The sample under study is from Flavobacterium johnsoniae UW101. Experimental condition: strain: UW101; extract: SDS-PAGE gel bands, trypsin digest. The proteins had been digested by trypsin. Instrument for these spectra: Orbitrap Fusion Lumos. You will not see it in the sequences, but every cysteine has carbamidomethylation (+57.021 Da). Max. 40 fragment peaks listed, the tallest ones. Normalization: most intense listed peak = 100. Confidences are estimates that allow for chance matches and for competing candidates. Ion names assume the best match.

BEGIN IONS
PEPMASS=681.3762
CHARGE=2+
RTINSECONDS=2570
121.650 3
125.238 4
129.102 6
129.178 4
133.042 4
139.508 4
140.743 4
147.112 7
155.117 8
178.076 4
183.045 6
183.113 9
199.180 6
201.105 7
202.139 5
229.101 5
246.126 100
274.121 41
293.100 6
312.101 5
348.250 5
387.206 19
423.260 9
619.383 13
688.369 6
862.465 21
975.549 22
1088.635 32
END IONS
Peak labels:
y1 +K: 147.112
y3 +YL: 423.260
y5 +PV: 619.383
y7 +EN: 862.465
y8 +L: 975.549
y9 +L: 1088.635
b2 +CI: 274.121
b3 +L: 387.206
y1-H2O: 129.102
a1: 133.042
a2: 246.126
Suggested sequence: CILLENPVYLK
Probability correct: 99%
Monoisotopic mass: 1360.7425 Da; Intensity explained: 75%; Bond coverage: 6 of 10; From protein: Cof-like hydrolase (Fjoh_5042, A5F9S5); Protein positions: 152-162; Organism: Flavobacterium johnsoniae; Precursor neutral mass: 1360.738 Da